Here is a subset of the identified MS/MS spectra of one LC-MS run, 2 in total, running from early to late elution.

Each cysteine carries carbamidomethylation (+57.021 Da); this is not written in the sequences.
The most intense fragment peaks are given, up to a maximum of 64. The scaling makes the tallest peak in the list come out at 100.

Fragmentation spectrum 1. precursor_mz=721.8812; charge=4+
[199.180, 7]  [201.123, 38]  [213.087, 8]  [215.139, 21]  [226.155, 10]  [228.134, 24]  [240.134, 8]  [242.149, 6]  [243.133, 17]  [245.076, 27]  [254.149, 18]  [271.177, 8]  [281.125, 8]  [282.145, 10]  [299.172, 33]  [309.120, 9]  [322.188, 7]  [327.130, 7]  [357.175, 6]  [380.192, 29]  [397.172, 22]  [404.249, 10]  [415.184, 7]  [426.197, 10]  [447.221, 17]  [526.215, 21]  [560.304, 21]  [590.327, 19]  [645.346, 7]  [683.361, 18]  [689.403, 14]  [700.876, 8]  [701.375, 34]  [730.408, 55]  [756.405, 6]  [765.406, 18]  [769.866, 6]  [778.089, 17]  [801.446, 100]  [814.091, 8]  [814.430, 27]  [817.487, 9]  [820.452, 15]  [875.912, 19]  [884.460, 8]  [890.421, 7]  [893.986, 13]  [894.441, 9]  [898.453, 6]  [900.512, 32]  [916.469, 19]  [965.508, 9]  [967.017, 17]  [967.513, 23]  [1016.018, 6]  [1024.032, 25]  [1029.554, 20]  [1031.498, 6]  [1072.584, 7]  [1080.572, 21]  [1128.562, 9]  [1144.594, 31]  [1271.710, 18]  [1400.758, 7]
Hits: {"GDGPVQGIINFEQKESNGPVKVWGSIK at M+1": "very likely"}
Measured neutral mass: 2883.496 Da (M+1 peak)
Order taken from the database: G1-P4, Q6-I8, F11-K14, S16-V20, G24-K27
Annotation:
254.149  int(GPV)
299.172  int(QGI)
309.120  b4-H2O
327.130  b4
404.249  y4
426.197  b5
590.327  y5
689.403  y6
700.876  y13 2+
701.375  y13 2+ isotope
756.405  y14-NH3 2+
765.406  b22 3+
817.487  y7
820.452  y15-NH3 2+
884.460  y16-H2O 2+
967.017  y17 2+
967.513  y17 2+ isotope
1024.032  y18 2+
1080.572  y19 2+
1271.710  y12
1400.758  y13

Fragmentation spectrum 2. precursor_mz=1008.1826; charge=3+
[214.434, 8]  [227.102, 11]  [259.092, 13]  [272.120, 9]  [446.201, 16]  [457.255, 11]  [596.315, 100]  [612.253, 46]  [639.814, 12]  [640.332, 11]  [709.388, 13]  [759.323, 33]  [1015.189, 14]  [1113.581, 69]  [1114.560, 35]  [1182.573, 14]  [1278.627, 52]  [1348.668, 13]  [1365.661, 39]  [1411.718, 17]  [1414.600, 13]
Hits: {"(-17.03)-QLEEEFLKIPSNFVSPEDLDIPGHASK": "very likely"}
Measured neutral mass: 3021.526 Da
Order taken from the database: Q1-E5, L7-I9, P10-N12, F13-V14, P16-D20, P22-K27
Annotation:
227.102  int(PE)
259.092  int(EE)
446.201  int(PSNF)
596.315  y6
612.253  b5
639.814  y12 2+
640.332  b11-H2O 2+
709.388  y7
759.323  b6
1113.581  b9
1278.627  y12
1365.661  y13
1411.718  b12

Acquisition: This one is from Homo sapiens. The sample: clinical group: rheumatoid arthritis; material: CD4+ T cells; method: LC-MS/MS Q Exactive. The protease used was trypsin. Fragmentation mode: HCD.